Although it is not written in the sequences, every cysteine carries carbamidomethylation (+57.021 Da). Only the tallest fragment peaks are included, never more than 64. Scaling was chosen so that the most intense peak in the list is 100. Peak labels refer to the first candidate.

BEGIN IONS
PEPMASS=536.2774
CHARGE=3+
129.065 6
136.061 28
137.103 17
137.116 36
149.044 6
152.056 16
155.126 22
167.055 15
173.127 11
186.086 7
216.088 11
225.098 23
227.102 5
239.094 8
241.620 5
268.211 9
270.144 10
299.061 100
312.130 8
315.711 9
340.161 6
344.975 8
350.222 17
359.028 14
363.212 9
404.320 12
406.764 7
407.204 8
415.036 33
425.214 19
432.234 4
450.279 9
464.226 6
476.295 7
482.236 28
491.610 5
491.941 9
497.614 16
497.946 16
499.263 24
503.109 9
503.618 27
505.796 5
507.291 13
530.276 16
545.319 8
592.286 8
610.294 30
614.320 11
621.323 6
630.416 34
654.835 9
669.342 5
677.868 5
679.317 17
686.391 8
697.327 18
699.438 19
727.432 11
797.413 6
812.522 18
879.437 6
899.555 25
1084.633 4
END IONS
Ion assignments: y1-H2O+ = 137.116; y1+ = 155.126; int. GQ = 186.086; b2+ = 225.098; int. PE = 227.102; b5++ = 241.620; y2+ = 268.211; b3+ = 312.130; y5++ = 315.711; b7-H2O++ = 340.161; y6-H3PO4++ = 350.222; int. PEK(+8.01) = 363.212; y3+ = 404.320; y7-H3PO4++ = 406.764; b4-H2O+ = 407.204; b4+ = 425.214; y8-H3PO4++ = 450.279; b5-H2O+ = 464.226; int. PEK(+8.01)I = 476.295; b5+ = 482.236; y8++ = 499.263; parent-H3PO4+++ = 503.618; parent-H2O+++ = 530.276; b6-H2O+ = 592.286; b6+ = 610.294; b12-H3PO4++ = 621.323; y5+ = 630.416; b13-H3PO4++ = 677.868; b7-H2O+ = 679.317; y13-H3PO4++ = 686.391; b7+ = 697.327; y6-H3PO4+ = 699.438; y6+ = 797.413; y7-H3PO4+ = 812.522; b9-H3PO4+ = 879.437; y8-H3PO4+ = 899.555; y10-H3PO4+ = 1084.633
First choice: HSSLGQSLS(+79.97)PEK(+8.01)IK(+8.01) [99%]
Modifications: phosphorylation on S9, a heavy SILAC label on K12 and a heavy SILAC label on K14
Theoretical neutral mass: 1605.8098 Da
Precursor mass error: +0.3 ppm
Share of listed intensity explained: 57%
Backbone bonds with an ion: 11 of 13
Protein: Retroelement silencing factor 1 (RESF1, Q9HCM1)
Protein positions: 1350-1363
Precursor neutral mass: 1605.810 Da

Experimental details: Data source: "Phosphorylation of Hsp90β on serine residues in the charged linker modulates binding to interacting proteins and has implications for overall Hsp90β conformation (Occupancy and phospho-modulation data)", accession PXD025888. Source species: Homo sapiens. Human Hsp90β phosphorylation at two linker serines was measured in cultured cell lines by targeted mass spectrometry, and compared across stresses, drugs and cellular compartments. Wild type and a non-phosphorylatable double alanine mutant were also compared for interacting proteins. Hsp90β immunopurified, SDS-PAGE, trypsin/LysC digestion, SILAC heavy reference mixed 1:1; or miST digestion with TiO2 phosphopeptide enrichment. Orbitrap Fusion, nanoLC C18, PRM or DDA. Tandem mass spectra were obtained on Orbitrap Fusion.